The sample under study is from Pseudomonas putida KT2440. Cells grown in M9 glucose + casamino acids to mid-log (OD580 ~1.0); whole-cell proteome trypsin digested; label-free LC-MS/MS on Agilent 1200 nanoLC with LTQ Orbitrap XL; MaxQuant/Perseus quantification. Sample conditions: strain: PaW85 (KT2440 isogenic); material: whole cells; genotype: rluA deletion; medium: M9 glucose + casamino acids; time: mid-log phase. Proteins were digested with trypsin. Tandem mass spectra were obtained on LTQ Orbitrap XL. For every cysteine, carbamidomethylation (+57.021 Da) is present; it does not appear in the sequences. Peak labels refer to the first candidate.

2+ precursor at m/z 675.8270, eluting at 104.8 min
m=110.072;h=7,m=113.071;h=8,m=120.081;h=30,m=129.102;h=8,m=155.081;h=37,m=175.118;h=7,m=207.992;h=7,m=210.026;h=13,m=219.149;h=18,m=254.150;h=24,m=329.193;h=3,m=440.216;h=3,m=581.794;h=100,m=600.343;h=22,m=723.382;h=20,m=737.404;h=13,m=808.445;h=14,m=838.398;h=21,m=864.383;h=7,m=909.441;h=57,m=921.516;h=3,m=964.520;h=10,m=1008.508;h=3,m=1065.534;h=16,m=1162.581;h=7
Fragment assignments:
175.118 → y(1)
723.382 → y(6)
838.398 → y(7)
909.441 → y(8)
1008.508 → y(9)
1065.534 → y(10)
1162.581 → y(11)
581.794 → y(11)(2+)
155.081 → internal PG
254.150 → internal PGV
440.216 → internal PGVAD
Potential peptides:
#1 GMPGVADAQYVSR (confidence 0.99)
PTMs: none | Calculated monoisotopic mass: 1349.6398 Da | Error: -0.2 ppm | Observed mass: 1349.639 Da | Residues the ladder does not order: G1-M2, A8-S12